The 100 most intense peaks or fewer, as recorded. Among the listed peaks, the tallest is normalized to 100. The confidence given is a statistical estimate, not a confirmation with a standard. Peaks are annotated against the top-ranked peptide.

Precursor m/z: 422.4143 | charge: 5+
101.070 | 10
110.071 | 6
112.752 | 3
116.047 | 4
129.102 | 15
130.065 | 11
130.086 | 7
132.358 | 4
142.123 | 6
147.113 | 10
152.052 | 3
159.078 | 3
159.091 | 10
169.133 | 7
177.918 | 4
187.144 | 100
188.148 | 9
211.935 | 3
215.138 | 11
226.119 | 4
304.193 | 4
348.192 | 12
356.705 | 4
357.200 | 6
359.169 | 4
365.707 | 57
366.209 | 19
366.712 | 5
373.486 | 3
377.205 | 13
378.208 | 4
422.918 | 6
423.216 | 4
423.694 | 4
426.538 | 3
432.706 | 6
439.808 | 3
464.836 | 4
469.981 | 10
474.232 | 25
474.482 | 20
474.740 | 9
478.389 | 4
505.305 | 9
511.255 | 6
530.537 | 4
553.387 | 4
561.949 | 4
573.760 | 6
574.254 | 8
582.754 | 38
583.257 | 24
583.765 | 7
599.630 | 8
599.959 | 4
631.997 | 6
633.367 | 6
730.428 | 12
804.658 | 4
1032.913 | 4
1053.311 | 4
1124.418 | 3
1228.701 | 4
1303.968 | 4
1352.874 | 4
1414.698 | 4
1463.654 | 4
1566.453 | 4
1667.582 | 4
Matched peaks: 147.113 -> y1, 377.205 -> y3, 505.305 -> y4, 633.367 -> y5, 365.707 -> y6^2+, 599.630 -> y14^3+, 215.138 -> b2, 474.740 -> b8^2+, 129.102 -> y1-H2O, 130.086 -> y1-NH3, 356.705 -> y6-H2O^2+, 357.200 -> y6-NH3^2+, 187.144 -> a2, 226.119 -> int. PQ, 101.070 -> Imm-Q, 110.071 -> Imm-H, 159.091 -> Imm-W, 188.148 -> a2 iso1, 366.209 -> y6^2+ iso1, 366.712 -> y6^2+ iso2, 378.208 -> y3 iso1
Top candidate: TIPNHKEQEWDPQKTEK
Confidence: confident
Matched intensity: 50%; Bond coverage: 8 of 16; Protein match: Calpain-6 (CAPN6, Q9Y6Q1); Location: 100-116; Precursor neutral mass: 2107.035 Da; Order not fixed by the main ion series: T1-I2, N4-Q8, E9-D11, T15-E16

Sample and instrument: The biological source of the sample is Homo sapiens. Digestion enzyme: trypsin. The spectra were recorded with HCD fragmentation.